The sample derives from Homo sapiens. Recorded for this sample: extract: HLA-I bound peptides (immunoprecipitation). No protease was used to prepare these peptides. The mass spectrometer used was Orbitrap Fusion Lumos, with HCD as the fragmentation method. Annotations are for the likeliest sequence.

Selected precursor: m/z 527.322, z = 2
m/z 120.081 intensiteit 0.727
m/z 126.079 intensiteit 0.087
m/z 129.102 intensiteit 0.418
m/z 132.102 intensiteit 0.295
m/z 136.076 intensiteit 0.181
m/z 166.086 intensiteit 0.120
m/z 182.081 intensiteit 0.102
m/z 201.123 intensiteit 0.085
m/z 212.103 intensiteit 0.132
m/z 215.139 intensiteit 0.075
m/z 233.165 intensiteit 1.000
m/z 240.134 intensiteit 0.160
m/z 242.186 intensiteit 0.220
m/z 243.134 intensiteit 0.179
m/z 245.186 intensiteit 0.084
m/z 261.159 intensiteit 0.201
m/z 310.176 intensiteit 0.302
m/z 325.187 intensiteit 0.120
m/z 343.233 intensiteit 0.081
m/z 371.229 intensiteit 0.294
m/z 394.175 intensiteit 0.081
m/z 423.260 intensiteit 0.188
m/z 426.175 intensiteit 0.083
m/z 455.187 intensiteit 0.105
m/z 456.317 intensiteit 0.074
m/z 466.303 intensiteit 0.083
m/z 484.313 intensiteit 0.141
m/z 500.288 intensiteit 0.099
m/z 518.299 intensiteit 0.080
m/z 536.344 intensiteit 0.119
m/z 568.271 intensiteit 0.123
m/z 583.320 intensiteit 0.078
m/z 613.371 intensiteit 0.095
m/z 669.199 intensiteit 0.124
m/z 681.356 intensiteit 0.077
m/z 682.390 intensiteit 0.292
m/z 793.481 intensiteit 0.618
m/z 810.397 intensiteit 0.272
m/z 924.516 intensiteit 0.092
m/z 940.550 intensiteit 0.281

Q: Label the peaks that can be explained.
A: y1 = 182.081, y2 = 310.176, y3 = 423.260, y4 = 536.344, y7 = 793.481, y8 = 940.550, b2 = 261.159, b5 = 518.299, b5-H2O = 500.288, b6-H2O = 613.371, a2 = 233.165, int TV = 201.123, int LK = 242.186, int GTVI = 371.229, immonium F = 120.081, immonium Y = 136.076

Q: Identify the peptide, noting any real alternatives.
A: LFGTVILKY 0.99

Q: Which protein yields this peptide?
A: Protein C-mannosyl-transferase DPY19L1 (DPY19L1, Q2PZI1), residues 348 to 356.

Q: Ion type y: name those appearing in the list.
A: y1, y2, y3, y4, y7 and y8.

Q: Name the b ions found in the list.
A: b2 and b5.

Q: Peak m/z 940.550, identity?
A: m/z 940.550 corresponds to y8, i.e. the last 8 residues (FGTVILKY), charge 1+.